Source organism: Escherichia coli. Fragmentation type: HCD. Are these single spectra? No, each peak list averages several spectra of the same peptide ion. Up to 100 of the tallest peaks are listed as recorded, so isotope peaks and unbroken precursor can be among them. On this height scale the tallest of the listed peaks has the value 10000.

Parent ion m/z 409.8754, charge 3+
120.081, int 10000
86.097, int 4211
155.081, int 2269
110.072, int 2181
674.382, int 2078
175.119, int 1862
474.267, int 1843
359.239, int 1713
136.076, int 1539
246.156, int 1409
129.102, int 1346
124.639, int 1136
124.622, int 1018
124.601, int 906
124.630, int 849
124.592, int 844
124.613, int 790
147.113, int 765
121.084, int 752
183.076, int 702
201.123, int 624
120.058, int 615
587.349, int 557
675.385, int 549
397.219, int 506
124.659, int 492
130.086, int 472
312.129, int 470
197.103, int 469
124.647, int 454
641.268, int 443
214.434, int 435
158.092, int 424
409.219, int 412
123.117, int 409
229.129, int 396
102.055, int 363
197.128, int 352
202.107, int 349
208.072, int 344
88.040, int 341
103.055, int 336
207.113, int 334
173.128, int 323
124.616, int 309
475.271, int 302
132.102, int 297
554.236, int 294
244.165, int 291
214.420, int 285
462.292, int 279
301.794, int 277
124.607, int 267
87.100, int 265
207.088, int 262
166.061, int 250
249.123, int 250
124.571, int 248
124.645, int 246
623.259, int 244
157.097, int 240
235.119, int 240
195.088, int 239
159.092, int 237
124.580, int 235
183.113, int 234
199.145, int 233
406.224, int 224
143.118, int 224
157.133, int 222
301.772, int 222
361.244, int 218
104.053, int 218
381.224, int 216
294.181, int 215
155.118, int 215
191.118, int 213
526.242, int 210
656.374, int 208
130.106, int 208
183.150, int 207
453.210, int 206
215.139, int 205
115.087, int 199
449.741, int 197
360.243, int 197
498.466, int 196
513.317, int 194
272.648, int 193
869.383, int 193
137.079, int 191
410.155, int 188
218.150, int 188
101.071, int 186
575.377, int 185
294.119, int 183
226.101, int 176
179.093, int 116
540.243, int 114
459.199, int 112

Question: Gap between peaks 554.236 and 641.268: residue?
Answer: It works out to 87.032, which fits serine (S) (residue mass 87.032).

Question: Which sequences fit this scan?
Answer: E[-18.0106]AFSHSLDLAR
Conf.: very strong, 99%

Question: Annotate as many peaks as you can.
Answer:
86.097 → imm L/I
87.100 → imm L/I M+1
88.040 → imm D
110.072 → imm H
120.081 → imm F
121.084 → imm F M+1
155.081 → a2
158.092 → y1-NH3
173.128 → int SL-CO
175.119 → y1
183.076 → b2
183.113 → int SL-H2O
201.123 → int SL
229.129 → y2-NH3
246.156 → y2
294.119 → int SHS-H2O
294.181 → y5++
312.129 → int SHS
359.239 → y3
360.243 → y3 M+1
397.219 → y7-H2O++
406.224 → y7++
449.741 → y8++
453.210 → int HSLD
459.199 → int FSHS
474.267 → y4
475.271 → y4 M+1
526.242 → a5
554.236 → b5
587.349 → y5
623.259 → b6-H2O
641.268 → b6
656.374 → y6-H2O
674.382 → y6
675.385 → y6 M+1
869.383 → b8

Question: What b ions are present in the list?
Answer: b2, b5, b6 and b8.

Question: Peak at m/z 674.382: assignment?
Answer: The peak at m/z 674.382 is assigned to y6, which represents the last 6 residues (SLDLAR), charge 1+.

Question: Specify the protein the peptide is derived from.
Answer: Luciferase-like monooxygenase (yhbW, P0ADV5), residues 24 to 34.

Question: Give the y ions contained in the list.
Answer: y1, y2, y3, y4, y5, y6, y7 and y8.